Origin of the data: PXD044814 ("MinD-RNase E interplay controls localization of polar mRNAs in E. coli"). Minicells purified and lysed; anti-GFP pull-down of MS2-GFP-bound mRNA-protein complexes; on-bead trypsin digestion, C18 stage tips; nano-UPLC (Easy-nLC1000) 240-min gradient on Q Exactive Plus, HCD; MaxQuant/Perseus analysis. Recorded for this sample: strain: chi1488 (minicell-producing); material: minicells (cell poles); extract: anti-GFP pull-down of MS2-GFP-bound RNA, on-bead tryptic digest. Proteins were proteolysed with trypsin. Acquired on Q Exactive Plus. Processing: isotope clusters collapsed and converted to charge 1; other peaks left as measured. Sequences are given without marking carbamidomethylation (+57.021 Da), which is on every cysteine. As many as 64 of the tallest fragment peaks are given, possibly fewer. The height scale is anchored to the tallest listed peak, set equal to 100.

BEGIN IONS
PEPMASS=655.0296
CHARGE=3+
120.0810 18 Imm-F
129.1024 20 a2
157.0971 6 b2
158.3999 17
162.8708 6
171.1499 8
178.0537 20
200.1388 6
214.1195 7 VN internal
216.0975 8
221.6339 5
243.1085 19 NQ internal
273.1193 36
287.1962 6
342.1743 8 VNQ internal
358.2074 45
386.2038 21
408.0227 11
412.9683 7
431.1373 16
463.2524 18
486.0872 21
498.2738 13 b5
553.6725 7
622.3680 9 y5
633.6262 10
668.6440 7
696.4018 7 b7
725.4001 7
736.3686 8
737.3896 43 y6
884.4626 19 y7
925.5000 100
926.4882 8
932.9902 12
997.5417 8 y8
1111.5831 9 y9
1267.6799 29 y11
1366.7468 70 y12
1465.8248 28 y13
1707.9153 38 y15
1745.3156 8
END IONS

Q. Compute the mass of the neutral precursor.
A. With 1.00728 as the proton mass, (m/z − 1.00728) × 3 = 1962.067 Da.

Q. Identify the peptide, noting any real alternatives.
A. VGVNQVVGVNLFDVYRGK [99%]

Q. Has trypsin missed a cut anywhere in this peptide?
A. The count is 1, after R16.